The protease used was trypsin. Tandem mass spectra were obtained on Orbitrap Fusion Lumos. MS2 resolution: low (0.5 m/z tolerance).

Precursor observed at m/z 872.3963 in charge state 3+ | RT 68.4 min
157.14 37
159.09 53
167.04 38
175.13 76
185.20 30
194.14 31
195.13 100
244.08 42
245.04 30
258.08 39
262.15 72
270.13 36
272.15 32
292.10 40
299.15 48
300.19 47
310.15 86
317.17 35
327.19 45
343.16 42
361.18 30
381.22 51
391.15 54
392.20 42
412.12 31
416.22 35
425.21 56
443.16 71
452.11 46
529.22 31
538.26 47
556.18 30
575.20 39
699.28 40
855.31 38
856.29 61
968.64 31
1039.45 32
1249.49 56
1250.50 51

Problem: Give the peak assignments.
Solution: y1-H2O = 157.14, a2 = 167.04, y1 = 175.13, b2 = 195.13, y2 = 262.15, b3-H2O = 292.10, b3 = 310.15, b4 = 381.22, y3 = 391.15, b5 = 452.11, b12++ = 556.18, y18++ = 968.64, y9 = 1039.45, y11 = 1249.49, y11 isotope = 1250.50

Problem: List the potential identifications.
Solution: HGDAALDAASDSVRPLTTNGC[Carbamidomethyl]DESR
Probability correct: 99%
Other contenders: none

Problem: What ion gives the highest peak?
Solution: The peak at m/z 195.13 comes from b2, that is, the first 2 residues (HG), charge 1+.

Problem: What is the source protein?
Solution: Phosphohistidine phosphatase SixA (sixA, P76502), residues 8 to 32.

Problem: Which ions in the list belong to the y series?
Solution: y1, y2, y3, y9, y11 and y18.